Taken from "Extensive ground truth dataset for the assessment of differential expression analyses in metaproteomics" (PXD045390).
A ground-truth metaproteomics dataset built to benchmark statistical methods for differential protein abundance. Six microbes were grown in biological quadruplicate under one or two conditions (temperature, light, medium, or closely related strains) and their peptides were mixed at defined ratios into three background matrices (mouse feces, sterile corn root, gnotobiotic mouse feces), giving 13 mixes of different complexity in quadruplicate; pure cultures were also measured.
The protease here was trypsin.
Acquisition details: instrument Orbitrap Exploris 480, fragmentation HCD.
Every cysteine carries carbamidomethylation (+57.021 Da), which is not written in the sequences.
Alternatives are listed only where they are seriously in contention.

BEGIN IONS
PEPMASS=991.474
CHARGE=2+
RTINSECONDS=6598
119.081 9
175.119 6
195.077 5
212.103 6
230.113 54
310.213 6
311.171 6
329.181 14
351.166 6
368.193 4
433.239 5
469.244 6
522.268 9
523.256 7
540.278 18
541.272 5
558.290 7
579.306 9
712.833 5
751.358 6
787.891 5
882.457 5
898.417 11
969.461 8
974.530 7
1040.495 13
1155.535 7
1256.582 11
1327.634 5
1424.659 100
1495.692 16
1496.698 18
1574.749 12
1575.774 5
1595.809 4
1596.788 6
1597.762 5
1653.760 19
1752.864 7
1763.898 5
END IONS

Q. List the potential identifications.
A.
1) TQVGTAPATDAAFGDFWAR: 99%

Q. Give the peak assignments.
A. 175.12 y1, 212.10 b2-H2O, 230.11 b2, 311.17 b3-H2O, 329.18 b3, 368.19 b4-H2O, 469.24 b5-H2O, 540.28 b6-H2O, 541.27 b6-NH3, 558.29 b6, 579.31 y4, 712.83 y13++, 751.36 y6, 898.42 y7, 969.46 y8, 1040.50 y9, 1155.54 y10, 1256.58 y11, 1424.66 y13, 1495.69 y14, 1496.70 y14 13C, 1653.76 y16, 1752.86 y17

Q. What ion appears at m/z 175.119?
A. m/z 175.119 is y1: the last residue (R), charge 1+.

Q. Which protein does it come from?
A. Carboxymethyl cellulase (RL0236, Q1MMS7, Rhizobium johnstonii), residues 132 to 150 (shared; other genes: 12).

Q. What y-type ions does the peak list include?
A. y1, y4, y6, y7, y8, y9, y10, y11, y13, y14, y16 and y17.

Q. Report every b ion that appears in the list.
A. b2, b3 and b6.